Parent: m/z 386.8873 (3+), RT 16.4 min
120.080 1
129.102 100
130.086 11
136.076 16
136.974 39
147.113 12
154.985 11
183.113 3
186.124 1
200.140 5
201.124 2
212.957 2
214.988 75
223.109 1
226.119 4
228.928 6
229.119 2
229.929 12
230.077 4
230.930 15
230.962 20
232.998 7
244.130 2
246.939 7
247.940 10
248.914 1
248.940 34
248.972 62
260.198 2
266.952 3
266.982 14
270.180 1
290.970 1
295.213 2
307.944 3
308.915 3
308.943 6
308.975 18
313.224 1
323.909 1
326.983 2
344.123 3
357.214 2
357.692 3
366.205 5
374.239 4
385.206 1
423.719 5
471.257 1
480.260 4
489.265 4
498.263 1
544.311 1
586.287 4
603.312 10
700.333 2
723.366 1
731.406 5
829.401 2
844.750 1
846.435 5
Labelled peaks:
* 147.11 = y1 +K
* 260.20 = y2 +L
* 374.24 = y3 +N
* 489.27 = y4 +D
* 603.31 = y5 +N
* 731.41 = y6 +K
* 366.21 = y6^2
* 846.44 = y7 +D
* 423.72 = y7^2
* 480.26 = y8^2 +L
* 544.31 = y9^2 +K
* 200.14 = b2 +AK
* 313.22 = b3 +L
* 129.10 = y1-H2O
* 130.09 = y1-NH3
* 357.21 = y3-NH3
* 471.26 = y4-H2O
* 586.29 = y5-NH3
* 357.69 = y6-NH3^2
* 829.40 = y7-NH3
* 183.11 = b2-NH3
* 295.21 = b3-H2O
* 498.26 = b9-NH3^2
First choice: AKLDKNDNLK (very strong)
Mods: none
Calculated mass: 1157.6404 Da
Precursor error: -0.3 ppm
Share of listed intensity explained: 33%
Bonds covered: 9 of 9
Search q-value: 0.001
From protein: Isocitrate dehydrogenase [NADP] (PF3D7_1345700, Q8I6T2)
Species: Plasmodium falciparum
Neutral mass: 1157.640 Da
Stretches of unproven order: none

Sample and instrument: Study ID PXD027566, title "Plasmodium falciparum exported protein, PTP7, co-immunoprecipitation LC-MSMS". Sampled organism(s): Plasmodium falciparum 3D7. Sample details: material: infected red blood cells, mid-trophozoite stage; genotype: PTP7-GFP endogenous tag; treatment: GFP-Trap pull-down of PTP7-GFP; time: mid-trophozoite stage; medium: RPMI 1640 with human serum and AlbuMAX II, human red blood cells; extract: co-immunoprecipitation eluate (GFP-Trap). Protease used: trypsin. MS instrument: Q Exactive HF.